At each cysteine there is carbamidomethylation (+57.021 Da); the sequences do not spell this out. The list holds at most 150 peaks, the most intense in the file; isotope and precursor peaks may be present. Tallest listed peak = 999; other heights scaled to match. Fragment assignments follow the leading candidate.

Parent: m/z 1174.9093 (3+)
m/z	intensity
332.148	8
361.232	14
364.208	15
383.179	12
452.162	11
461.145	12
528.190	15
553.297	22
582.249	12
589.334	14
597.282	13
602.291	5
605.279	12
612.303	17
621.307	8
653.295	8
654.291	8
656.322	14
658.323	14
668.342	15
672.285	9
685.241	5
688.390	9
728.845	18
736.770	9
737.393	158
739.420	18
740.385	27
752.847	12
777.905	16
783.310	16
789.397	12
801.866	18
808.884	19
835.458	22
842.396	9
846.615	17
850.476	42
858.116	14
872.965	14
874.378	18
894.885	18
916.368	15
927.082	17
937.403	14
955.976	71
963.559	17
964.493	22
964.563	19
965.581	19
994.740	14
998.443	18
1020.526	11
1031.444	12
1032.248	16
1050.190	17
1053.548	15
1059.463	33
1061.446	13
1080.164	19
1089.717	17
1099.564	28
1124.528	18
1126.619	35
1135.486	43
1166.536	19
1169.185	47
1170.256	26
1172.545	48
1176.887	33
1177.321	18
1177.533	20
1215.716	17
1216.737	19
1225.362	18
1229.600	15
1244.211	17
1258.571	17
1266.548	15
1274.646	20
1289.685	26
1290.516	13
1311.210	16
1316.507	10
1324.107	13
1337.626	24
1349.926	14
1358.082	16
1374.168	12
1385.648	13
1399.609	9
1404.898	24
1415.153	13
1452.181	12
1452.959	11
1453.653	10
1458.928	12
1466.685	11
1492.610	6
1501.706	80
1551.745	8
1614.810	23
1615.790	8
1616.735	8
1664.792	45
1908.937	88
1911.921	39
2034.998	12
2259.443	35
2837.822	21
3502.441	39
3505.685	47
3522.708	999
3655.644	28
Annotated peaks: parent (3522.708), y7 (737.393), y16 (1908.937), b13 (1501.706), y14 (1664.792), y8 (850.476), y10 (1126.619), b9 (1099.564), y11 (1289.685), y23 2+ (1337.626), b14 (1614.810), y9 isotope (964.563), y9 (963.559), a3 (364.208), b11 2+ (658.323), y25 2+ (1452.181), y13 2+ (789.397), b5-H2O (602.291)
Assignment: MFIVEQTIHSEEGIPFSCQYYLLPDGHLAK - strong, 90%
PTMs: only the fixed ones
Monoisotopic mass: 3521.6999 Da
Precursor error: +1.7 ppm
Intensity explained: 49%
Protein match: Ciliogenesis-associated TTC17-interacting protein (Catip, B9EKE5)
Location: 214-243
Taxon: Mus musculus
Neutral mass: 3521.706 Da

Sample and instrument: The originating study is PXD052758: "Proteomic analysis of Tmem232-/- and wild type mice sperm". The sample was taken from Mus musculus. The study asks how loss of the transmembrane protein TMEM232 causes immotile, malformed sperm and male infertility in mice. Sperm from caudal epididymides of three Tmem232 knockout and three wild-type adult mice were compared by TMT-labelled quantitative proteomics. The sample: material: sperm from caudal epididymis; time: 8 weeks old; multiplexed genotypes: Tmem232 knockout and wild type. The protein sample was treated with trypsin for digestion. Spectra were acquired on timsTOF Pro. Where isotope peaks gave a fragment's charge, it was converted to its singly charged m/z.